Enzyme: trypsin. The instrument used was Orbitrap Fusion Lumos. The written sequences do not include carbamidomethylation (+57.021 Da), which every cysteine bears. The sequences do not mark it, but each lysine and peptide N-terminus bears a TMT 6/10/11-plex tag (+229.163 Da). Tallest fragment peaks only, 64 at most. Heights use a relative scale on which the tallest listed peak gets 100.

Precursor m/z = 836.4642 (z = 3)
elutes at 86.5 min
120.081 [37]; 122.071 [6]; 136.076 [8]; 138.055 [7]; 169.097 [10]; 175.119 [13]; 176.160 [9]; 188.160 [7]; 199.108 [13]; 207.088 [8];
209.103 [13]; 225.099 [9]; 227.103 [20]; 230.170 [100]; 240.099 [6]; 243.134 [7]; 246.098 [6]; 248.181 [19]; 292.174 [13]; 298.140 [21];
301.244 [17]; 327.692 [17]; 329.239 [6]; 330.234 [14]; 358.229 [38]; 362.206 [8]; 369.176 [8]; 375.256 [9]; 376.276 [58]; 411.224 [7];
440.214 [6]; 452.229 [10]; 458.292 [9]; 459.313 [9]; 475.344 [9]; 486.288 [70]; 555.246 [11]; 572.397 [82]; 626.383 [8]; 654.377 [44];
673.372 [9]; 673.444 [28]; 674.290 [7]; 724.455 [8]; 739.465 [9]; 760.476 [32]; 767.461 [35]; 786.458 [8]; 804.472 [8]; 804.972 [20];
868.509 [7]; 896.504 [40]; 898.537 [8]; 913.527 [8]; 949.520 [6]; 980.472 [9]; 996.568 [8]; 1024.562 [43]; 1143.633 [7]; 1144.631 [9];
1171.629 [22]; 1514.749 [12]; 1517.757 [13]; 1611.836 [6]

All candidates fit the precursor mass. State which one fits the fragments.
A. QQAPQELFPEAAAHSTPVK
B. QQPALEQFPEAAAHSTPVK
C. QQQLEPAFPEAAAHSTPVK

B; QQPALEQFPEAAAHSTPVK.

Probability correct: 0.99
Peak assignments: 376.28 y1, 475.34 y2, 572.40 y3, 673.44 y4, 760.48 y5, 358.23 b1, 486.29 b2, 654.38 b4, 767.46 b5, 896.50 b6, 1024.56 b7, 1171.63 b8, 330.23 a1, 458.29 a2, 626.38 a4, 739.47 a5, 868.51 a6, 996.57 a7, 1143.63 a8, 169.10 int(PA), 199.11 int(TP), 207.09 int(HS-18), 209.10 int(AH), 225.10 int(HS), 227.10 int(PE), 243.13 int(LE), 298.14 int(PEA), 369.18 int(PEAA), 411.22 int(PALE), 440.21 int(PEAAA), 120.08 imm. F, 230.17 cleaved tag, 1144.63 a8 13C